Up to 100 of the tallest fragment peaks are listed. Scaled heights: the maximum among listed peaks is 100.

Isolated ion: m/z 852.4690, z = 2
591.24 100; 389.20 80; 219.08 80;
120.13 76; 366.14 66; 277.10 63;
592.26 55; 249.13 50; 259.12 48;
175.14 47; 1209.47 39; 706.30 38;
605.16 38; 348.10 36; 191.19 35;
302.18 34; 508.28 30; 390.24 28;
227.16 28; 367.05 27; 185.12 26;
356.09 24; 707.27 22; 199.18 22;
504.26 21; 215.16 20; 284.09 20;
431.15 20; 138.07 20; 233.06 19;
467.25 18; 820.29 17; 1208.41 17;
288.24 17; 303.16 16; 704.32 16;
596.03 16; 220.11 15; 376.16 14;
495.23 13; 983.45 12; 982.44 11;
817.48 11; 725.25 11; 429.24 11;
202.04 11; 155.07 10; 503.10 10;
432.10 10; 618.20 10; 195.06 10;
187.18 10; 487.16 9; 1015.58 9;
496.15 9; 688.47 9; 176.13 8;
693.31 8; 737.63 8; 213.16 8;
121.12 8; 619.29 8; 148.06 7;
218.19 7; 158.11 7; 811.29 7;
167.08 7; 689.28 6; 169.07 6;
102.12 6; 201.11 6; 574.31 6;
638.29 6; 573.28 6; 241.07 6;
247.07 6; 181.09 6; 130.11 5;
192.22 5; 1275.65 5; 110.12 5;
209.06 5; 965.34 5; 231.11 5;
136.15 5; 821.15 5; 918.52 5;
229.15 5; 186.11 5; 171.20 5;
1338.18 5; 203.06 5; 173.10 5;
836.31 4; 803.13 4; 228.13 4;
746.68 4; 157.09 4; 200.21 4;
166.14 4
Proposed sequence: VDLTPYPTISSINKR
Est. probability: 90%
PTMs: none
Elemental formula: C76H126N20O24
Error: -1.1 ppm
Intensity explained: 11%
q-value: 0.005
Order not shown by the fragments: L3-T4, P5-Y6, S10-K14
Identified fragments: 175.14 = y(1) | 704.32 = y(6) | 817.48 = y(7) | 918.52 = y(8) | 1015.58 = y(9) | 1275.65 = y(11) | 803.13 = y(14)^2 | 215.16 = b(2) | 429.24 = b(4) | 157.09 = y(1)-H2O | 158.11 = y(1)-NH3 | 982.44 = b(9)-H2O | 187.18 = a(2) | 508.28 = b(5)-H2O or y(9)^2 | 136.15 = imm. Y

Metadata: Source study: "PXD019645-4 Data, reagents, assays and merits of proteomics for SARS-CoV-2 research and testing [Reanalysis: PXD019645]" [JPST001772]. Cell lysates digested, fractionated, analysed by LC-MS/MS on an Orbitrap Fusion Lumos. Proteolysis: trypsin. Instrument: Orbitrap Fusion Lumos. Expect fragment mass errors of up to 0.5 m/z.